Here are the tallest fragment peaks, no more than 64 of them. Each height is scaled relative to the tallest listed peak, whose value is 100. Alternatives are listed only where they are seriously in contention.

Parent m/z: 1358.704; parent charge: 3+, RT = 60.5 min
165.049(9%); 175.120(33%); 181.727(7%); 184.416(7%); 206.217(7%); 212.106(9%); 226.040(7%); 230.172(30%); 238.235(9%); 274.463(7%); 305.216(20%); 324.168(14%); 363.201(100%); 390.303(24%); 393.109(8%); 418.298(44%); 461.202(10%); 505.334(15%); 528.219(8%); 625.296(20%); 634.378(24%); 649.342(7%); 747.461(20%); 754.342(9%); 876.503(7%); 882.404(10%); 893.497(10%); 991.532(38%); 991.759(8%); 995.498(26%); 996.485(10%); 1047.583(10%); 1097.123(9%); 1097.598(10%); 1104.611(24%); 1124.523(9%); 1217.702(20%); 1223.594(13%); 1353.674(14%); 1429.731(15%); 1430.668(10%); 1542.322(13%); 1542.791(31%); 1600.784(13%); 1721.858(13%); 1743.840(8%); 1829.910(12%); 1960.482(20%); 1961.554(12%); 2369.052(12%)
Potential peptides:
1) [TMTpro]-LSELEDLLPSRPEVPNVIGETEEVELQEFDSTR, very strong
Mods: a TMTpro tag on the N-terminus
Residues the ladder does not order: P9-N16, I18-E23, F29-D30, S31-T32
Peak assignments:
- 175.12: y1
- 363.20: y3
- 625.30: y5
- 754.34: y6
- 882.40: y7
- 995.50: y8
- 1124.52: y9
- 1223.59: y10
- 418.30: b1
- 505.33: b2
- 634.38: b3
- 747.46: b4
- 876.50: b5
- 991.53: b6
- 1104.61: b7
- 1217.70: b8
- 1047.58: b16²⁺
- 1097.12: b17²⁺
- 461.20: y4-NH3
- 390.30: a1
- 212.11: internal PN
- 305.22: cleaved tag

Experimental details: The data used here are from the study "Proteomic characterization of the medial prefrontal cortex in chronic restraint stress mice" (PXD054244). Sample species: Mus musculus. Chronic restraint stress was used to model depression in mice, and proteins of the medial prefrontal cortex were compared between stressed and control mice by TMT-labelled quantitative proteomics. Differential proteins were analysed for functional enrichment, pointing to synaptic function, autophagy and Wnt2b/beta-catenin signalling. Experimental condition: material: medial prefrontal cortex. Enzyme: trypsin. What were the spectra measured on? Orbitrap Fusion Lumos.